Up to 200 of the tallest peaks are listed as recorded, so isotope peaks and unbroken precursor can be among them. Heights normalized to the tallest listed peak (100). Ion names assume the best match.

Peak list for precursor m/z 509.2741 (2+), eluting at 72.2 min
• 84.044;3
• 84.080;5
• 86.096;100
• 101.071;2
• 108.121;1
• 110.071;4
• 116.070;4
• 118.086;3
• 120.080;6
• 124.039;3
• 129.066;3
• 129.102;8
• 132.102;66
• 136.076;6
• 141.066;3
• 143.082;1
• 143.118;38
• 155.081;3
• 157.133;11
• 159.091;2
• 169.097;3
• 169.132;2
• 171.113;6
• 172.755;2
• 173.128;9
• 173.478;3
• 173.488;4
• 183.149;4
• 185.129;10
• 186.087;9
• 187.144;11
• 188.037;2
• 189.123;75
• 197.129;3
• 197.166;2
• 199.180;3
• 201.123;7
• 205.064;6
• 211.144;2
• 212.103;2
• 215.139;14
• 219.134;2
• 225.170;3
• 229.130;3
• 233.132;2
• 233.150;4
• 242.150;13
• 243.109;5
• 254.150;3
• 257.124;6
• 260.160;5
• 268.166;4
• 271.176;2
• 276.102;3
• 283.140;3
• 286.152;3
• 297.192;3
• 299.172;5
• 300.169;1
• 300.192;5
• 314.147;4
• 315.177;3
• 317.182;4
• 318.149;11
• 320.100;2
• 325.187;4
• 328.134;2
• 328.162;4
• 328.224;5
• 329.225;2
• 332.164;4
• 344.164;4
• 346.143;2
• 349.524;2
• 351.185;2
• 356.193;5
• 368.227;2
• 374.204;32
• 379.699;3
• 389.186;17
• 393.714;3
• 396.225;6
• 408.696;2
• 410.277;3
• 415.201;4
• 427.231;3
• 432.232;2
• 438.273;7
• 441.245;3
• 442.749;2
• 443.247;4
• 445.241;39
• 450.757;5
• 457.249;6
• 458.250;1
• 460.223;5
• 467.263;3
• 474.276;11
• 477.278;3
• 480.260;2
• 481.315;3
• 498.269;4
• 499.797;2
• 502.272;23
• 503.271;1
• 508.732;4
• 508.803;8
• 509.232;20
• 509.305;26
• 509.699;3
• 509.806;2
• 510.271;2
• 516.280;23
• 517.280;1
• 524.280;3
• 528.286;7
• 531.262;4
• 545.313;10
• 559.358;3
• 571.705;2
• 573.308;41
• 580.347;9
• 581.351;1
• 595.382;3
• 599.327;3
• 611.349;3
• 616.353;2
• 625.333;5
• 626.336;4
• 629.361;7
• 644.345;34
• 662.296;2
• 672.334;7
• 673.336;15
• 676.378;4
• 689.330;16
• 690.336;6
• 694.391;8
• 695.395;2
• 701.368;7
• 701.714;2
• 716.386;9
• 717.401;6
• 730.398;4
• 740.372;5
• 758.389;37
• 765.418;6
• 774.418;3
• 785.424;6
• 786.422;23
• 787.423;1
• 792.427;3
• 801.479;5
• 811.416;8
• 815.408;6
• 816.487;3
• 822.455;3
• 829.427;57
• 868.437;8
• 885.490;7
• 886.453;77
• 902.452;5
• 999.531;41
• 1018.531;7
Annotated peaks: y1 +L (132.102), y2 +G (189.123), y3 +A (260.160), y4 +G (317.182), y5 +G (374.204), y6 +A (445.241), y7 +A (516.280), y8 +L (629.361), b2 +AL (185.129), b3 +G (242.150), b4 +M[Oxidation] (389.186), b5 +L (502.272), b6 +A (573.308), b7 +A (644.345), b8 +G (701.368), b9 +G (758.389), b10 +A (829.427), b11 +G (886.453), y2-H2O (171.113), y4-H2O (299.172), b4-CH4SO (325.187), b5-CH4SO (438.273), b7-CH4SO (580.347), b9-CH4SO (694.391), b9-H2O (740.372), b10-H2O (811.416), b11-H2O (868.437), a2 (157.133), a5 (474.276), a6 (545.313), a7 (616.353), a9 (730.398), precursor-CH4SO++ (477.278), int AG-CO (101.071), int AG (129.066), int AA (143.082), int AGG (186.087), int GM[Oxidation] (205.064), int GGAG (243.109), int AAGG (257.124), int LGM[Oxidation] (318.149), int M[Oxidation]LA (332.164), imm(L/I) (86.096), b5 isotope (503.271), y7 isotope (517.280), b7-CH4SO isotope (581.351), b9-CH4SO isotope (695.395)
Top hit: ALGM[Oxidation]LAAGGAGL
Certainty: confident, 99%
Modifications: oxidation on M4; Molecular formula: C43H76N12O14S; Mass error: +1.2 ppm; Explained intensity: 58%; Bonds covered: 10 of 11; From protein: Cytochrome c1, heme protein, mitochondrial (CYC1, P08574); Position in protein: 63-74; Organism: Homo sapiens; Measured neutral mass: 1016.534 Da

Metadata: Organism: Homo sapiens. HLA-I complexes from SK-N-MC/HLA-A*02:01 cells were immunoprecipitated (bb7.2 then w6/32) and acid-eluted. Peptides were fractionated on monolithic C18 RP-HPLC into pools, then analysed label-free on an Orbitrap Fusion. Sample conditions: run type: fraction series; strain: SK-N-MC expressing HLA-A*02:01; material: cells; health: Ewing sarcoma; treatment: untreated; extract: HLA class I peptides (bb7.2 immunoprecipitation); fraction: 5. The experiment did not involve protease digestion of the sample. Spectra from Orbitrap Fusion.